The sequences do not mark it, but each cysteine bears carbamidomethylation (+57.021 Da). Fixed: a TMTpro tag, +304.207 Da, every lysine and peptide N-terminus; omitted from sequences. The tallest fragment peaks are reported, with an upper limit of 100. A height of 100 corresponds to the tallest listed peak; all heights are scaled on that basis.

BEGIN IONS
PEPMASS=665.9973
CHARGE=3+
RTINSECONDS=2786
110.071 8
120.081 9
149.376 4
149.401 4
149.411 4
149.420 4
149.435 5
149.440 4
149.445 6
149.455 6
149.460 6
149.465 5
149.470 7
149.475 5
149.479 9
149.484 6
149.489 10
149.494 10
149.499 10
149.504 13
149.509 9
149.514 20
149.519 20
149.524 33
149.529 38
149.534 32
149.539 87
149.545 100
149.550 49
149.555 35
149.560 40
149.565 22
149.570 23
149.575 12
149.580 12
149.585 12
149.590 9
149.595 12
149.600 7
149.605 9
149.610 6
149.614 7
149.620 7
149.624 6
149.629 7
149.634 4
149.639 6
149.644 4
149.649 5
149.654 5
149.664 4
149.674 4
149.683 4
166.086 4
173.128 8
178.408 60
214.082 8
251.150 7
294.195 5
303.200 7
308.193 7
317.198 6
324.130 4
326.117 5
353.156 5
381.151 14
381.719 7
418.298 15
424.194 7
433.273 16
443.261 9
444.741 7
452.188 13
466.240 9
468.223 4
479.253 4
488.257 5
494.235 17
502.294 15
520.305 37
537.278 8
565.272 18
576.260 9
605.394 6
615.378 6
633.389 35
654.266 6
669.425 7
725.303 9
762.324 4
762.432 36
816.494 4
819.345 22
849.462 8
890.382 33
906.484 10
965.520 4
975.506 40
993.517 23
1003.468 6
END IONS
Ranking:
1. QSIESGSIAGGEHLCF 99%
Chemical formula: C79[13C]7H135N21[15N]2O29S
Theoretical neutral mass: 1994.9692 Da
Matched intensity: 26%
Cleavages seen: 14 of 15
Organism: Homo sapiens
Observed mass: 1994.970 Da
Termini: one end was not made by the enzyme
Residues the ladder does not order: H13-L14
Explained peaks:
975.506 b7-H2O+
520.305 b2+
762.432 b4+
633.389 b3+
890.382 y8+
993.517 b7+
819.345 y7+
433.273 b1+
502.294 b2-H2O+
381.151 int. GGEH
906.484 b6+
576.260 y4+
120.081 immonium F
849.462 b5+
110.071 immonium H
605.394 a3+
1003.468 y9+
615.378 b3-H2O+
353.156 y5++
326.117 y2+
166.086 y1+
965.520 a7+
324.130 int. GEH
762.324 y6+

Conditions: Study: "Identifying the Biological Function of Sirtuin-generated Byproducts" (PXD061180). Material from Homo sapiens was analysed. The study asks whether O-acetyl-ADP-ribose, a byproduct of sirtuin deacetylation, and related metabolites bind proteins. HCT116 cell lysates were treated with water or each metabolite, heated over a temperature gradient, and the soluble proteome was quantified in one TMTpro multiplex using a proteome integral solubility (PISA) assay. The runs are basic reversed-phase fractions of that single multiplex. Experimental condition: strain: HCT116; material: cell lysate; extract: soluble fraction after 48-58 °C heat gradient; multiplexed treatments: water control, O-acetyl-ADP-ribose, ADP-ribose, nicotinamide, NAD, AMP (1 mM each). Enzymatic digestion was performed using trypsin. For these measurements the instrument was Orbitrap Fusion Lumos and fragmentation was done by HCD.